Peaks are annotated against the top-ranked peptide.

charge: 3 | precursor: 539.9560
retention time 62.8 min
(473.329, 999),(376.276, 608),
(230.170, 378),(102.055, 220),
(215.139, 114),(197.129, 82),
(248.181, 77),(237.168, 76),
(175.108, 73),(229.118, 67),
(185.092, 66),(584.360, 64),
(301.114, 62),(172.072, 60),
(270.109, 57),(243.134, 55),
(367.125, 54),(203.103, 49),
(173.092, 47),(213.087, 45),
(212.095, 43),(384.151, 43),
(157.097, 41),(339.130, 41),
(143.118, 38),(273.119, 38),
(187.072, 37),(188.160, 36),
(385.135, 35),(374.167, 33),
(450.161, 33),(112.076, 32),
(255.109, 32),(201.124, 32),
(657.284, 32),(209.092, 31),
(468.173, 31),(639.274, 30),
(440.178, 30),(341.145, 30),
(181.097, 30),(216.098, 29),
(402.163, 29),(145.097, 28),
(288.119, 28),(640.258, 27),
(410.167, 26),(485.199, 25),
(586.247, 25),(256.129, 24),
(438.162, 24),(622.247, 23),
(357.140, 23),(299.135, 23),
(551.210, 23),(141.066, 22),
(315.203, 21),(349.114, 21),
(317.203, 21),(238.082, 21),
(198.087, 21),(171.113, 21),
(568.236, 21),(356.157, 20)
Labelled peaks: y1 (376.276), y2 (473.329), y2++ (237.168), b2 (203.103), b4 (374.167), y3-H2O (584.360), b2-H2O (185.092), b3-H2O (299.135), b4-H2O (356.157), b4-NH3 (357.140), b5-H2O (485.199), b6-H2O (586.247), b7-H2O (657.284), a2 (175.108), int. AV-CO (143.118), int. TA-CO (145.097), int. AV (171.113), int. NG (172.072), int. TA (173.092), int. GE (187.072), int. TN-H2O (198.087), int. VE-CO (201.124), int. EL-CO (215.139), int. TN (216.098), int. VE (229.118), int. EL (243.134), int. TNG-H2O (255.109), int. GET-H2O (270.109), int. TNG (273.119), int. GET (288.119), int. NGE (301.114), int. TNGE (402.163), imm. E (102.055), intact tag (230.170)
Candidate: TTNGETAVELEPK[TMT6plex] (confidence 0.75); or something else (confidence 0.25)
Measured neutral mass: 1616.846 Da

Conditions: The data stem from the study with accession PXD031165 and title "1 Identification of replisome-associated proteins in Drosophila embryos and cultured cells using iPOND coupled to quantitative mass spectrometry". Organism(s): Drosophila melanogaster. Conditions of this sample: material: whole embryos; time: 3-5 h after egg laying (post-MZT); extract: iPOND streptavidin pull-down of EdU-labelled nascent chromatin; multiplexed conditions: EdU pulse and thymidine chase replicates. Proteolysis: trypsin. These are HCD spectra.